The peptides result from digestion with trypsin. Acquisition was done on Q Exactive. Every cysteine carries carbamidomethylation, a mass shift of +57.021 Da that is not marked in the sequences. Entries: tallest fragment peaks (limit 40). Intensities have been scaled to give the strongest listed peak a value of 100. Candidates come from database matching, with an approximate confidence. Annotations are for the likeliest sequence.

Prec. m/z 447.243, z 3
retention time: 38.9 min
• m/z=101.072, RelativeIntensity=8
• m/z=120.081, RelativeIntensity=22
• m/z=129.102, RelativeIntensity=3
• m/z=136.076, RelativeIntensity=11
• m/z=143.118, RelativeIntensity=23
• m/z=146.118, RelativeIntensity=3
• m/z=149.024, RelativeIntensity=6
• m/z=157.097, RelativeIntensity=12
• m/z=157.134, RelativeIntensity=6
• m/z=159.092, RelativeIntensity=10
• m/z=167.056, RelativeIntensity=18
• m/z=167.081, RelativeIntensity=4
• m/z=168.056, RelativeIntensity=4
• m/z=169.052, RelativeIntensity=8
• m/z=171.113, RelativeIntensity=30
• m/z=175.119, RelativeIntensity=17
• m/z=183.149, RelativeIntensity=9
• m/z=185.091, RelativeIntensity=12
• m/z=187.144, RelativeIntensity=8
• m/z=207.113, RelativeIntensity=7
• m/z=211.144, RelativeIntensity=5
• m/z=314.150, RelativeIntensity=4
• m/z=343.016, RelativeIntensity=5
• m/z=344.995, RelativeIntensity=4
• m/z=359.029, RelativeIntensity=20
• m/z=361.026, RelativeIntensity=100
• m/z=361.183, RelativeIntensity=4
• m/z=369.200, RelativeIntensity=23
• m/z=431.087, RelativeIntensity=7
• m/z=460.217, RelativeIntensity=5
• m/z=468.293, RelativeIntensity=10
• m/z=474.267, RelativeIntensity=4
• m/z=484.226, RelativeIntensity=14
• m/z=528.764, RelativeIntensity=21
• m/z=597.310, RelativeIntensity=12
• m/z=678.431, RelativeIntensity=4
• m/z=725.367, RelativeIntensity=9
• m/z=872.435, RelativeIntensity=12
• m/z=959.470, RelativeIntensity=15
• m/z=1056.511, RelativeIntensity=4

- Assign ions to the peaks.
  {"175.12": "y1", "369.20": "y3", "484.23": "y4", "597.31": "y5", "725.37": "y6", "872.44": "y7", "959.47": "y8", "528.76": "y9^2", "171.11": "b2", "143.12": "a2", "157.10": "int(PS-28)", "167.08": "int(PS-18)", "183.15": "int(LP-28)", "185.09": "int(PS)", "211.14": "int(LP)", "460.22": "int(PSFQ)", "101.07": "immonium Q", "120.08": "immonium F"}

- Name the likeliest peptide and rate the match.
  VALPSFQLDGHR
ID confidence: confident, 99%

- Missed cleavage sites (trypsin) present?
  There are none.

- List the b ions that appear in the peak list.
  b2.